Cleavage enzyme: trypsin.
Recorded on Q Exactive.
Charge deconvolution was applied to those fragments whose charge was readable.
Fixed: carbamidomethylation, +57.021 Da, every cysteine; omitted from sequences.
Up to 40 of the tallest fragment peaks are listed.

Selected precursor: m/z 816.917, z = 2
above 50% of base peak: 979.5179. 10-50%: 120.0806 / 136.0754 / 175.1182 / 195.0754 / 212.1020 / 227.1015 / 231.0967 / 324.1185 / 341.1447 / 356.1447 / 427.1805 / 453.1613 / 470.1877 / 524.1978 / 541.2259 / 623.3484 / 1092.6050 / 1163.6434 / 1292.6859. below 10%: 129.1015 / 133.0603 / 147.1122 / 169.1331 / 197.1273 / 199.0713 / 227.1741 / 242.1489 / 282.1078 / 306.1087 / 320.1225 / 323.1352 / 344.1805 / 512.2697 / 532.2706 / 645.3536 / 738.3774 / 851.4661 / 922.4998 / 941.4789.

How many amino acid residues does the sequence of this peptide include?
15 amino acid residues.

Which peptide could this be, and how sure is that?
NPEEAIGALDFTLSR
Conf.: confident, 99%

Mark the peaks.
m/z 120.0806: immonium F
m/z 175.1182: y1
m/z 195.0754: b2-NH3
m/z 212.1020: b2
m/z 227.1015: internal PE
m/z 242.1489: internal AIG
m/z 323.1352: b3-H2O
m/z 324.1185: b3-NH3
m/z 341.1447: b3
m/z 356.1447: internal PEE
m/z 427.1805: internal PEEA
m/z 453.1613: b4-NH3
m/z 470.1877: b4
m/z 524.1978: b5-NH3
m/z 541.2259: b5
m/z 623.3484: y5
m/z 738.3774: y6
m/z 851.4661: y7
m/z 922.4998: y8
m/z 979.5179: y9
m/z 1092.6050: y10
m/z 1163.6434: y11
m/z 1292.6859: y12

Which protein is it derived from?
Protein transport protein sec16 (Sec16a, A0A8I5ZTA3), residues 993 to 1007; number of other genes with the same peptide: 1.